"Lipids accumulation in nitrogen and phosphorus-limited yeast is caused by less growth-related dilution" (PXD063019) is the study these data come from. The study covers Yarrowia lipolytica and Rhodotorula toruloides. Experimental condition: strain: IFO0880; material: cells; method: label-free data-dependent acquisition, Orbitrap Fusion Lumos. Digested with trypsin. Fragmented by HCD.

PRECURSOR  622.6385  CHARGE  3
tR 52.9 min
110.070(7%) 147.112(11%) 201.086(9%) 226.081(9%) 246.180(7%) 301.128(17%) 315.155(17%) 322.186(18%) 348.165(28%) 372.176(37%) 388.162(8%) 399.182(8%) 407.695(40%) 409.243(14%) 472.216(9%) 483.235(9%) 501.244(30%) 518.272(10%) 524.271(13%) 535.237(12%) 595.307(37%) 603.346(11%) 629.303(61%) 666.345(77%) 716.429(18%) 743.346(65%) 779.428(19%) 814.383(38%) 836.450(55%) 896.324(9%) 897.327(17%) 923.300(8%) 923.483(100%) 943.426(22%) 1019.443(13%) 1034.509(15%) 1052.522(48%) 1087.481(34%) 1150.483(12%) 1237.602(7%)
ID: HYSLQNAESGLAADYVK - near certain, 99%
Mods: none; Monoisotopic mass: 1864.8955 Da; Explained intensity: 84%; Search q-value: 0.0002; Order taken from the database: H1-Y2
Fragment assignments: y_1 (147.11) | y_2 (246.18) | y_3 (409.24) | y_4 (524.27) | y_5 (595.31) | y_6 (666.35) | y_7 (779.43) | y_8 (836.45) | y_9 (923.48) | y_10 (1052.52) | y_12 (1237.60) | b_2 (301.13) | b_3 (388.16) | b_4 (501.24) | b_5 (629.30) | b_5^2 (315.16) | b_6 (743.35) | b_6^2 (372.18) | b_7 (814.38) | b_7^2 (407.70) | b_8 (943.43) | b_8^2 (472.22) | b_10 (1087.48) | y_10-H2O (1034.51) | b_4-H2O (483.24) | b_7-NH3^2 (399.18) | b_10-H2O^2 (535.24) | int(AE) (201.09) | imm(H) (110.07)